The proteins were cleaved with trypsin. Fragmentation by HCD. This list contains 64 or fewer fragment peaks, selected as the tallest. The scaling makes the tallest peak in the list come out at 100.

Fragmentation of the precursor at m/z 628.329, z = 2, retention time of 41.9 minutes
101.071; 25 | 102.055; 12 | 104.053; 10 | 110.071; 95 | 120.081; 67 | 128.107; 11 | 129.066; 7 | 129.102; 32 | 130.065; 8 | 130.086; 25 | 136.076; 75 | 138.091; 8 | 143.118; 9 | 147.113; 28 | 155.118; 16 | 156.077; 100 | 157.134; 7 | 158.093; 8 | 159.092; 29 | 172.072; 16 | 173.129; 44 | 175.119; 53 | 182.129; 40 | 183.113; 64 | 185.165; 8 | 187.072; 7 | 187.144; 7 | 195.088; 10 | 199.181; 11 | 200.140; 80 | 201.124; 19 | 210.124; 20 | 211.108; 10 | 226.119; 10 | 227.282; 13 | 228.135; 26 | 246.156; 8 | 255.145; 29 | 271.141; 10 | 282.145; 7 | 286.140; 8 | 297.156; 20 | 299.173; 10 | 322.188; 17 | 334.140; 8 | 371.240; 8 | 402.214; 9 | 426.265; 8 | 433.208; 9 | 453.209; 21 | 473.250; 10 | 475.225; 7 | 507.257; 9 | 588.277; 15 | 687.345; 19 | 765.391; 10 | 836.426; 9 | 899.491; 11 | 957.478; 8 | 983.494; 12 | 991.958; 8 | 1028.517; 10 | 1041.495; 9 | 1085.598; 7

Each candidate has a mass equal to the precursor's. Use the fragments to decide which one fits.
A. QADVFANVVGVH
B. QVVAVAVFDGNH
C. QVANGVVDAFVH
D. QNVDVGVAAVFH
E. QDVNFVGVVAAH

Result: C, QVANGVVDAFVH. Matched b and y ions: 2 for A, 3 for B, 10 for C, 4 for D and 1 for E.

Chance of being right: 99%
Explained peaks:
y1	156.077
imm(H)	110.071
a2	200.140
imm(F)	120.081
y2	255.145
b2	228.135
a1	101.071
b5-NH3	453.209
b2-H2O	210.124
y6	687.345
NG internal	172.072
y5	588.277
b10-H2O	983.494
y4	473.250
NGV internal	271.141
b2-NH3	211.108
y10	1028.517
b8-H2O	765.391
b3	299.173
y3	402.214
VDAF internal	433.208
b9-H2O	836.426
y9	957.478
VDA internal	286.140
DAF internal	334.140
DA internal	187.072
b3-NH3	282.145